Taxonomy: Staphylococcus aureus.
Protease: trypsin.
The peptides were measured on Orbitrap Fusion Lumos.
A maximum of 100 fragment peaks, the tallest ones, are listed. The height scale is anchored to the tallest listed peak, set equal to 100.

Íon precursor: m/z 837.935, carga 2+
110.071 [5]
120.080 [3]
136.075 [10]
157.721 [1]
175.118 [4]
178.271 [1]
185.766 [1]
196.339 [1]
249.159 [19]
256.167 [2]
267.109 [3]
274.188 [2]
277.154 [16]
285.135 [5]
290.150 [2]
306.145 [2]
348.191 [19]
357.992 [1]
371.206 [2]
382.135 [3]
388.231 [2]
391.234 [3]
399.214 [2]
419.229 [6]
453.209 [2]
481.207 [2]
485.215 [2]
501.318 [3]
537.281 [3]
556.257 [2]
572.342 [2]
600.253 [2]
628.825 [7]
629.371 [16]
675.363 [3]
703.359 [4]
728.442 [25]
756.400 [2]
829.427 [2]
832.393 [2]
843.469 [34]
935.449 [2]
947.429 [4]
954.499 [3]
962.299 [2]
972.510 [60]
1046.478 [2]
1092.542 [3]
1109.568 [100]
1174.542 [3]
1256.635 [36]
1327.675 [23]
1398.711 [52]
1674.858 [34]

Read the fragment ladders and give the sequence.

A neutral mass of 1673.855 Da follows from the precursor at m/z 837.935 with charge 2+.

y-ion ladder, read starting at the C-terminus, from H2O plus a proton (19.018):
y1 175.118: +156.100 = R
y2 274.188: +99.070 = V
y3 388.231: +114.043 = N
y4 501.318: +113.087 = L/I
y5 572.342: +71.024 = A
y6 629.371: +57.029 = G
y7 728.442: +99.071 = V
y8 843.469: +115.027 = D
y9 972.510: +129.041 = E
y10 1109.568: +137.058 = H
y11 1256.635: +147.067 = F
y12 1327.675: +71.040 = A
y13 1398.711: +71.036 = A
From: last y ion; to: whole peptide (MH+); difference: 276.15 = perhaps L/I + Y (order unknown)

b series, N-terminal end first, starting from the mass of a proton (1.007):
b2 277.154: +276.147 = perhaps L/I + Y (order unknown)
b3 348.191: +71.037 = A
b4 419.229: +71.038 = A
b6 703.359: +284.130 = perhaps F + H (order unknown)
b7 832.393: +129.034 = E
b8 947.429: +115.036 = D
b9 1046.478: +99.049 = V
b? 1174.542: +128.064 = perhaps Q, or A + G (order unknown)

These steps get as far as {276.147}AAFHEDVGALNVR, leaving the gaps open. Any L could be I.

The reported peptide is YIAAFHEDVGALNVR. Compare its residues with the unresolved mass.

276.147 = YI (calculated 276.147)
The peptide's calculated mass is 1673.853 Da.

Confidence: very strong
Fragment assignments:
m/z 110.071: imm H
m/z 120.080: imm F
m/z 136.075: imm Y
m/z 175.118: y1
m/z 249.159: a2
m/z 256.167: int. IAA
m/z 267.109: int. HE
m/z 274.188: y2
m/z 277.154: b2
m/z 285.135: int. FH
m/z 290.150: int. AAF
m/z 348.191: b3
m/z 371.206: y3-NH3
m/z 382.135: int. HED
m/z 388.231: y3
m/z 391.234: a4
m/z 419.229: b4
m/z 481.207: int. HEDV
m/z 485.215: int. AFHE
m/z 501.318: y4
m/z 572.342: y5
m/z 628.825: y11 2+
m/z 629.371: y6
m/z 675.363: a6
m/z 703.359: b6
m/z 728.442: y7
m/z 756.400: y14 2+
m/z 829.427: precursor-NH3 2+
m/z 832.393: b7
m/z 843.469: y8
m/z 947.429: b8
m/z 954.499: y9-H2O
m/z 972.510: y9
m/z 1046.478: b9
m/z 1092.542: y10-NH3
m/z 1109.568: y10
m/z 1174.542: b11
m/z 1256.635: y11
m/z 1327.675: y12
m/z 1398.711: y13
m/z 1674.858: precursor